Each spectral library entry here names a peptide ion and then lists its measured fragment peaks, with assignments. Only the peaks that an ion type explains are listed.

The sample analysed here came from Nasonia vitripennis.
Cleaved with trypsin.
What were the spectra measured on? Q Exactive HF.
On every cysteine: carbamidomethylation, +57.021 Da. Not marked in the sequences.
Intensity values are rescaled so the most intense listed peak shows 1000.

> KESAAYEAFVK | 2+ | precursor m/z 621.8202
102.055 : 83 imm(E)
120.081 : 431 imm(F)
129.102 : 1000 y1-H2O
130.086 : 208 y1-NH3
136.075 : 87 imm(Y)
147.113 : 381 y1
219.148 : 345 internal FV-CO
240.134 : 211 b2-H2O
246.180 : 119 y2
247.143 : 96 internal FV
258.144 : 87 b2
393.248 : 47 y3
464.284 : 41 y4
613.303 : 129 prec-NH3^2
756.390 : 95 y6
827.427 : 128 y7
850.391 : 103 b8
898.461 : 46 y8
985.497 : 329 y9
997.451 : 172 b9
1096.528 : 75 b10
1114.542 : 203 y10
Confidence: very high, 99%

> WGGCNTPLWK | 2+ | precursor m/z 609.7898
86.097 : 96 imm(L/I)
129.102 : 126 y1-H2O
130.086 : 127 y1-NH3
133.043 : 44 imm(C(cam))
147.113 : 260 y1
159.091 : 1000 imm(W)
183.149 : 44 internal PL-CO
211.143 : 52 internal PL
244.108 : 94 b2
275.080 : 47 internal CN
301.128 : 68 b3
333.191 : 213 y2
397.223 : 39 internal PLW
543.327 : 361 y4
601.275 : 78 prec-NH3^2
644.375 : 70 y5
659.224 : 93 b6-NH3
758.420 : 102 y6
886.385 : 41 b8
918.449 : 59 y7
975.465 : 167 y8
1015.466 : 29 y9-NH3
1032.490 : 460 y9
Confidence: very high, 99%

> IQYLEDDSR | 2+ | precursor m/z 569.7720
84.045 : 92 imm(E-H2O)
86.097 : 1000 imm(L/I)
101.071 : 180 imm(Q)
102.055 : 79 imm(E)
136.075 : 303 imm(Y)
175.119 : 157 y1
225.122 : 90 b2-NH3
242.149 : 261 b2
262.151 : 158 y2
504.224 : 77 y8-H2O^2
621.247 : 89 y5
734.333 : 113 y6
897.394 : 382 y7
Confidence: very high, 99%

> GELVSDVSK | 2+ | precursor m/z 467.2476
72.081 : 1000 imm(V)
84.045 : 147 imm(E-H2O)
84.081 : 477 imm(K-NH3)
86.097 : 804 imm(L/I)
102.055 : 179 imm(E)
129.102 : 909 y1-H2O
130.086 : 163 y1-NH3
147.112 : 316 y1
159.077 : 301 a2
187.071 : 367 b2
234.144 : 136 y2
300.154 : 124 b3
535.272 : 469 y5
634.340 : 280 y6
747.423 : 148 y7
Confidence: very high, 99%